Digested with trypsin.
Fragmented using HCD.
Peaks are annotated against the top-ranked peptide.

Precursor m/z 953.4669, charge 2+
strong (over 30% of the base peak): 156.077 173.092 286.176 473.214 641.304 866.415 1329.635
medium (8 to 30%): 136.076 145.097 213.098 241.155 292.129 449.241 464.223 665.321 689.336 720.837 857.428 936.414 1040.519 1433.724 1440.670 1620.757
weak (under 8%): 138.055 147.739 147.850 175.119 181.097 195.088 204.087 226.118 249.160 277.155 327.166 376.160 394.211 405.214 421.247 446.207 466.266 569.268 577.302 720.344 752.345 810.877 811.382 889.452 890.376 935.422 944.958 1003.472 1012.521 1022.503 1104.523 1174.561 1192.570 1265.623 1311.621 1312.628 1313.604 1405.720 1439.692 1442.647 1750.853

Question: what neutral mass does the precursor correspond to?
The expression (m/z − 1.00728) × 2 evaluates to 1904.919 Da.

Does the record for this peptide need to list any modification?
No modification to report.

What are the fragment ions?
136.076,imm(Y)
145.097,a2
156.077,y1
173.092,b2
195.088,y2-H2O
213.098,y2
226.118,internal QP
249.160,internal IY-CO
277.155,internal IY
286.176,b3
292.129,internal YQ
327.166,internal PQT
376.160,y3
394.211,internal PQPA
405.214,internal IYQ
421.247,a4
449.241,b4
464.223,internal PQTH
473.214,y4
577.302,b5
641.304,y6
665.321,y12^2
689.336,internal PQTHPQ
720.344,y13-H2O^2
720.837,y13-NH3^2
810.877,y14^2
811.382,y14^2 iso1
866.415,y8
944.958,parent-NH3^2
1003.472,y9
1012.521,a9
1022.503,b9-H2O
1040.519,b9
1104.523,y10
1265.623,b11
1311.621,y12-H2O
1312.628,y12-H2O iso1
1329.635,y12
1405.720,a13
1433.724,b13
1439.692,y13-H2O
1440.670,y13-NH3
1620.757,y14
1750.853,b16

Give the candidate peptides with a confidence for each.
1. TAIYQPQTHPQPAPYGH: 0.99

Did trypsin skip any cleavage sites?
No missed cleavages.

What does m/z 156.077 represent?
The m/z 156.077 peak is y1, meaning the last residue (H), charge 1+.